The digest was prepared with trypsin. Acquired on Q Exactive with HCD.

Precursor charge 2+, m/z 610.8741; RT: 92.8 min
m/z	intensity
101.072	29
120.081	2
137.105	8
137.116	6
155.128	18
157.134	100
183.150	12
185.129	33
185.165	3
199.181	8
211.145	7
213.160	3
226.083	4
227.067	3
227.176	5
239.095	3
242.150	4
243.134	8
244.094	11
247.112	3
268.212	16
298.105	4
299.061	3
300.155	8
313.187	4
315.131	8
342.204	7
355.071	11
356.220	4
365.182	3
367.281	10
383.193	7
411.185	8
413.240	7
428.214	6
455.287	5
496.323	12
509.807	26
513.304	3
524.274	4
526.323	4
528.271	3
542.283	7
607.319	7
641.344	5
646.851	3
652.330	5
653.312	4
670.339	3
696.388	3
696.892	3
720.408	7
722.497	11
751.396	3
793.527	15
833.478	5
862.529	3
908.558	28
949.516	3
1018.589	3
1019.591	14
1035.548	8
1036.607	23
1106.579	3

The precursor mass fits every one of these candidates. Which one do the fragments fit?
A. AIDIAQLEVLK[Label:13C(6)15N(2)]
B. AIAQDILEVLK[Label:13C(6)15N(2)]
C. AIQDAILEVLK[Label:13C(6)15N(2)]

C. Number of matched b and y ions: 8 for A, 7 for B and 11 for C.

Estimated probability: 99%
What each peak is:
* 101.07 = imm Q
* 137.12 = y1-H2O
* 155.13 = y1
* 157.13 = a2
* 185.13 = b2
* 185.17 = internal VL-CO
* 199.18 = internal IL-CO
* 213.16 = internal VL
* 227.18 = internal IL
* 242.15 = internal IQ
* 243.13 = internal LE
* 244.09 = internal QD
* 268.21 = y2
* 300.16 = internal DAI
* 313.19 = b3
* 315.13 = internal QDA
* 342.20 = internal LEV
* 356.22 = internal ILE
* 367.28 = y3
* 411.19 = b4-NH3
* 413.24 = internal DAIL
* 428.21 = b4
* 455.29 = internal ILEV
* 496.32 = y4
* 509.81 = y9-H2O^2
* 722.50 = y6
* 793.53 = y7
* 908.56 = y8
* 1019.59 = y9-NH3
* 1036.61 = y9